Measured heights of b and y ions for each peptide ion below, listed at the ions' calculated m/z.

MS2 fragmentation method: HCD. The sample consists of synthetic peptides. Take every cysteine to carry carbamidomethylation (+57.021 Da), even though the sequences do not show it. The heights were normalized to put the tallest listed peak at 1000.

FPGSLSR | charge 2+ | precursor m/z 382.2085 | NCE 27
(175.119; 20)(y1+) (245.128; 40)(b2+) (262.151; 20)(y2+) (308.674; 1000)(y6++) (375.235; 30)(y3+) (462.267; 90)(y4+)
(519.289; 540)(y5+) (616.341; 240)(y6+)

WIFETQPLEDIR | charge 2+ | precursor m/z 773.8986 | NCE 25
(175.119; 40)(y1+) (288.203; 250)(y2+) (300.171; 590)(b2+) (403.230; 70)(y3+) (447.239; 120)(b3+) (486.261; 20)(y8++)
(532.273; 50)(y4+) (576.282; 110)(b4+) (624.317; 140)(y10++) (645.357; 30)(y5+) (677.329; 70)(b5+) (680.859; 10)(y11++)
(742.409; 1000)(y6+) (805.388; 120)(b6+) (870.468; 240)(y7+) (971.516; 370)(y8+) (1100.558; 260)(y9+) (1247.627; 1000)(y10+)
(1259.594; 20)(b10+) (1360.711; 40)(y11+)

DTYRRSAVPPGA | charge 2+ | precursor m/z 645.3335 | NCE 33
(244.129; 220)(y3+) (341.182; 1000)(y4+) (390.193; 20)(b6++) (425.712; 40)(b7++) (455.764; 10)(y9++) (475.246; 70)(b8++)
(523.773; 100)(b9++) (536.246; 10)(b4+) (537.296; 20)(y10++) (572.299; 20)(b10++) (587.820; 800)(y11++) (600.810; 40)(b11++)
(754.421; 20)(y8+) (949.485; 50)(b8+)

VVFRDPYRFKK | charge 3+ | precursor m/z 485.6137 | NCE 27
(147.113; 80)(y1+) (199.144; 30)(b2+) (419.750; 1000)(y6++) (517.283; 20)(b8++) (617.341; 710)(b5+) (628.849; 230)(y9++)
(654.864; 280)(b10++) (678.383; 150)(y10++) (741.441; 20)(y5+) (838.493; 10)(y6+)

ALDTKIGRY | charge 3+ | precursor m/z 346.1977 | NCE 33
(182.081; 10)(y1+) (185.128; 70)(b2+) (318.695; 110)(y5++) (338.182; 20)(y2+) (369.219; 80)(y6++) (395.204; 430)(y3+)
(426.732; 80)(y7++) (483.274; 20)(y8++) (508.288; 1000)(y4+) (636.383; 250)(y5+) (737.430; 120)(y6+) (852.457; 60)(y7+)

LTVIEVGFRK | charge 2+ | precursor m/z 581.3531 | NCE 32
(147.113; 80)(y1+) (215.139; 370)(b2+) (303.214; 30)(y2+) (303.690; 10)(y5++) (314.207; 140)(b3+) (368.211; 50)(y6++)
(424.753; 220)(y7++) (427.292; 50)(b4+) (450.282; 50)(y3+) (474.287; 310)(y8++) (507.304; 430)(y4+) (508.300; 80)(b9++)
(524.811; 260)(y9++) (556.334; 50)(b5+) (606.372; 500)(y5+) (735.415; 1000)(y6+) (848.499; 920)(y7+) (947.567; 490)(y8+)
(1048.615; 120)(y9+)

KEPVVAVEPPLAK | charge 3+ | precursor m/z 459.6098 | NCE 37
(147.113; 90)(y1+) (214.647; 20)(y4++) (218.150; 150)(y2+) (258.145; 190)(b2+) (263.173; 80)(y5++) (331.234; 60)(y3+)
(355.198; 20)(b3+) (428.287; 330)(y4+) (454.266; 260)(b4+) (525.340; 1000)(y5+) (553.334; 250)(b5+) (624.372; 250)(b6+)
(654.382; 80)(y6+) (723.440; 40)(b7+) (753.451; 40)(y7+) (824.488; 40)(y8+)

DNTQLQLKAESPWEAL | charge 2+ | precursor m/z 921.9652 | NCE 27
(132.102; 283)(y1+) (203.139; 283)(y2+) (230.077; 239)(b2+) (331.125; 326)(b3+) (332.182; 109)(y3+) (459.183; 435)(b4+)
(572.267; 717)(b5+) (614.812; 130)(b11++) (615.314; 1000)(y5+) (663.338; 261)(b12++) (700.326; 413)(b6+) (702.346; 457)(y6+)
(756.378; 261)(b13++) (813.410; 522)(b7+) (820.899; 587)(b14++) (856.418; 391)(b15++) (902.425; 87)(y8+) (1012.542; 522)(b9+)
(1030.520; 500)(y9+) (1141.585; 783)(b10+) (1143.604; 261)(y10+) (1228.617; 783)(b11+) (1271.663; 435)(y11+) (1384.747; 174)(y12+)
(1511.749; 130)(b13+)

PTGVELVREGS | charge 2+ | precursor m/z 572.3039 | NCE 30
(199.108; 320)(b2+) (256.129; 210)(b3+) (355.198; 240)(b4+) (448.215; 230)(y4+) (484.240; 80)(b5+) (547.283; 210)(y5+)
(597.324; 50)(b6+) (660.367; 290)(y6+) (789.410; 690)(y7+) (888.479; 130)(y8+) (945.500; 1000)(y9+) (1046.548; 650)(y10+)

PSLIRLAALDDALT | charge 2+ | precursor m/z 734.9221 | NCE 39
(120.066; 60)(y1+) (185.092; 160)(b2+) (233.150; 110)(y2+) (298.176; 100)(b3+) (376.245; 100)(b7++) (411.260; 20)(b4+)
(411.763; 170)(b8++) (468.305; 50)(b9++) (525.819; 140)(b10++) (567.361; 130)(b5+) (583.332; 290)(b11++) (618.851; 20)(b12++)
(680.445; 60)(b6+) (751.482; 180)(b7+) (822.520; 330)(b8+) (935.604; 100)(b9+) (1050.631; 200)(b10+) (1165.658; 1000)(b11+)
(1171.668; 10)(y11+) (1236.695; 270)(b12+) (1371.784; 10)(y13+)

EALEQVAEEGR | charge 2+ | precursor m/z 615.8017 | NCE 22
(175.119; 20)(y1+) (201.087; 230)(b2+) (232.140; 150)(y2+) (314.171; 150)(b3+) (361.183; 200)(y3+) (394.698; 60)(y7++)
(443.214; 130)(b4+) (459.220; 90)(y8++) (490.226; 320)(y4+) (515.762; 290)(y9++) (551.280; 30)(y10++) (561.263; 1000)(y5+)
(571.272; 110)(b5+) (660.331; 470)(y6+) (670.341; 160)(b6+) (741.378; 50)(b7+) (788.390; 380)(y7+) (870.420; 30)(b8+)
(917.432; 260)(y8+) (999.463; 20)(b9+) (1030.516; 80)(y9+)

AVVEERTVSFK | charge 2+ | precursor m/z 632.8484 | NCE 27
(147.113; 579)(y1+) (171.113; 579)(b2+) (270.181; 158)(b3+) (294.181; 421)(y2+) (381.213; 368)(y3+) (433.740; 158)(y7++)
(528.266; 105)(b5+) (547.796; 1000)(y9++) (597.330; 211)(y10++) (737.430; 211)(y6+) (866.473; 263)(y7+) (884.484; 474)(b8+)
(971.516; 526)(b9+) (995.516; 631)(y8+) (1094.584; 842)(y9+) (1118.584; 579)(b10+)